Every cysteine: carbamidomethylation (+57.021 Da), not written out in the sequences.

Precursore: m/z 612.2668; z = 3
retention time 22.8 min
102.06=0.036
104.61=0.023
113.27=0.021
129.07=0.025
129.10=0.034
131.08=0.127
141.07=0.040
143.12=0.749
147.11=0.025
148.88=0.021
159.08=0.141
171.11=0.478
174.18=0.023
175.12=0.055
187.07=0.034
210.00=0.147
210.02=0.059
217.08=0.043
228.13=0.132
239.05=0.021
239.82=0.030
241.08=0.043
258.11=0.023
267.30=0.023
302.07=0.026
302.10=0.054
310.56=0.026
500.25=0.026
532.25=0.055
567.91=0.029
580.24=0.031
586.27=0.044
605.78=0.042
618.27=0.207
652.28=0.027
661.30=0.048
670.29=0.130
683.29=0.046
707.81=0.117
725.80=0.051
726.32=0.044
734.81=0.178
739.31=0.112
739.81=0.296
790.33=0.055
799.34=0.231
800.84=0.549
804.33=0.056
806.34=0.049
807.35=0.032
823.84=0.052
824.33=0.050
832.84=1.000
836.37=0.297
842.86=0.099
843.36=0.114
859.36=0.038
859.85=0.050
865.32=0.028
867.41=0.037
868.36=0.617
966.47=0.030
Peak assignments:
- 102.06: immonium E
- 129.07: internal AG
- 143.12: a2
- 159.08: internal GE-CO
- 171.11: b2
- 175.12: y1
- 187.07: internal GE
- 228.13: b3
- 258.11: internal AGE
- 532.25: y8^2+
- 580.24: y4
- 586.27: y10-CH4SO^2+
- 618.27: y10^2+
- 739.81: y12^2+
- 800.84: y14-CH4SO^2+
- 804.33: y13^2+
- 806.34: y6
- 823.84: y14-H2O^2+
- 824.33: y14-NH3^2+
- 832.84: y14^2+
- 836.37: y15-CH4SO^2+
- 859.36: y15-H2O^2+
- 859.85: y15-NH3^2+
- 868.36: y15^2+
Matches:
1. VAGENEGDRTPEEM[+15.9949]ER, confident
Modifications: oxidation on M14
Formula: C71H115N23O32S
Theoretical neutral mass: 1833.7799 Da
Error: -0.7 ppm
Bond coverage: 9 of 15

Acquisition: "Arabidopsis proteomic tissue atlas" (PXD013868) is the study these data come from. The sample analysed here came from Arabidopsis thaliana. Experimental condition: strain: Columbia-0; genotype: wild type. Digested with trypsin. Spectra were recorded on Q Exactive HF using HCD fragmentation.